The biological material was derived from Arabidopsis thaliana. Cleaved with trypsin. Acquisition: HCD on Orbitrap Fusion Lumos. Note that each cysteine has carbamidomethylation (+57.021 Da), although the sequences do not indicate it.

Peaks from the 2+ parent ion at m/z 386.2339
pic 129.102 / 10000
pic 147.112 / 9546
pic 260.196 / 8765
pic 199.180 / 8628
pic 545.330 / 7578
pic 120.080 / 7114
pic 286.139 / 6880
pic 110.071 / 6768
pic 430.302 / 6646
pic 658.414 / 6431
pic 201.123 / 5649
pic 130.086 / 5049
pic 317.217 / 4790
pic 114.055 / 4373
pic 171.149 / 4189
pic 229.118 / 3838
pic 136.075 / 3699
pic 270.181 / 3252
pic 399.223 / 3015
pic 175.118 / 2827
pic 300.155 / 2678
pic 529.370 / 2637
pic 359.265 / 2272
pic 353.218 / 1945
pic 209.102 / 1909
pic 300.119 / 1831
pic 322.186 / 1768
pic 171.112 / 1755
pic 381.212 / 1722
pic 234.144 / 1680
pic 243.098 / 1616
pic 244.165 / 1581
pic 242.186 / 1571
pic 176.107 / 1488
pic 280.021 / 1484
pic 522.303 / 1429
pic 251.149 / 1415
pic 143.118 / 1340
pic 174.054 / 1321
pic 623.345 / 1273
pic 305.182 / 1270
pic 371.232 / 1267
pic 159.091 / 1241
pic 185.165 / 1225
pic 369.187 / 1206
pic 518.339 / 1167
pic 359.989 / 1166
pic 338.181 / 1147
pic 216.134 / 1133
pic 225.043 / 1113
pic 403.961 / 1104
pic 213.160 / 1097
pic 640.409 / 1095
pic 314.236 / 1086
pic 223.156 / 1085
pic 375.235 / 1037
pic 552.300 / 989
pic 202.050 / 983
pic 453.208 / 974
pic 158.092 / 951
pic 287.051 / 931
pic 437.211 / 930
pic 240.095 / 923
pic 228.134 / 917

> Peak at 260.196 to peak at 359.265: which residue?
A gap of 99.069 fits valine (V), residue mass 99.068.

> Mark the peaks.
129.102 is y1-H2O, 147.112 is y1, 260.196 is y2, 658.414 is y6, 130.086 is y1-NH3, 114.055 is b1, 270.181 is int. GLV, 399.223 is int. EGLV, 300.155 is int. EGL, 529.370 is y5, 359.265 is y3, 300.119 is b3, 243.098 is b2, 242.186 is y2-H2O

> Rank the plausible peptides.
(ac)-AEGLVLK
Conf.: 99%

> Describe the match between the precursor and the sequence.
From the calculated m/z, 386.2342, an error of -0.7 ppm follows.

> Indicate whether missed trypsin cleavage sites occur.
Zero missed sites.

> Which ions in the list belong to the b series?
b1, b2 and b3.

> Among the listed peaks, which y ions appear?
y1, y2, y3, y5 and y6.